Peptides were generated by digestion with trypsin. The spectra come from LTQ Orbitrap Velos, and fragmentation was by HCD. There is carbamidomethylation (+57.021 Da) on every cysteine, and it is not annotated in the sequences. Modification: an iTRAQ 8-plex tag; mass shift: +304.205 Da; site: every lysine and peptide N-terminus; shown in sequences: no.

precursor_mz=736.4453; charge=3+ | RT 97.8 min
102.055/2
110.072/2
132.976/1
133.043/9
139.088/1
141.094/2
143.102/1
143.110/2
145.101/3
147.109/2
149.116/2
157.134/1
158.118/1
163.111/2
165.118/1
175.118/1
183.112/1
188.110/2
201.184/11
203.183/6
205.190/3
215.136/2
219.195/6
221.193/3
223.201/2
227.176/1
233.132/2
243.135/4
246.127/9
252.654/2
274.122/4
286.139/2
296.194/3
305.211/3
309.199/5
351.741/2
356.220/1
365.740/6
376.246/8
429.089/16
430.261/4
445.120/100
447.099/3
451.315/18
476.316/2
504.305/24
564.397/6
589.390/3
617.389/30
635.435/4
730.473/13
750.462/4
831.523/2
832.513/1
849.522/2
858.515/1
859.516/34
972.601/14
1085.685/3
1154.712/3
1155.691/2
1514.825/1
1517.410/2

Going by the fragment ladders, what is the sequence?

The precursor, m/z 736.4453 with charge state 3+, has neutral mass 2206.314 Da.

y series, C-terminal residue first, counted from water plus a proton (19.018):
y1 451.315: +432.297 = K(+304.21)
y2 564.397: +113.082 = L/I
y3 635.435: +71.038 = A
y4 750.462: +115.027 = D
y5 849.522: +99.060 = V
The last y ion falls 1357.80 short of MH+, which corresponds to a stretch of undetermined residues

b series (read from the N-terminus; start 1.007, a proton):
b1 376.246: +375.239 = A with the terminal +304.21
b2 504.305: +128.059 = Q
b3 617.389: +113.084 = L/I
b4 730.473: +113.084 = L/I
b5 859.516: +129.043 = E
b6 972.601: +113.085 = L/I
b7 1085.685: +113.084 = L/I

b 1085.685 plus y 849.522 differs from the neutral mass plus two protons by 273.12 = maybe C(+57.02) + L/I, or S + W; order not shown

Together the steps give AQLLELL<273.12>VDALK, with each open stretch written as its mass. L is written for L/I.

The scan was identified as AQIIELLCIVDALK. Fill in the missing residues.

273.12 = C(+57.02)I (calculated 273.115)
Peptide mass: 2206.322 Da (calculated).

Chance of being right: 99%
Matched peaks:
- y1, 451.315
- y2, 564.397
- y3, 635.435
- y4, 750.462
- y5, 849.522
- b1, 376.246
- b2, 504.305
- b3, 617.389
- b4, 730.473
- b5, 859.516
- b6, 972.601
- b7, 1085.685
- y5-H2O, 831.523
- y5-NH3, 832.513
- a2, 476.316
- a3, 589.390
- internal-IE-CO, 215.136
- internal-II, 227.176
- internal-IE, 243.135
- internal-LC-CO, 246.127
- internal-LC, 274.122
- internal-VDA, 286.139
- internal-IIE, 356.220
- immonium E, 102.055
- immonium C(cam), 133.043
- tag ion, 305.211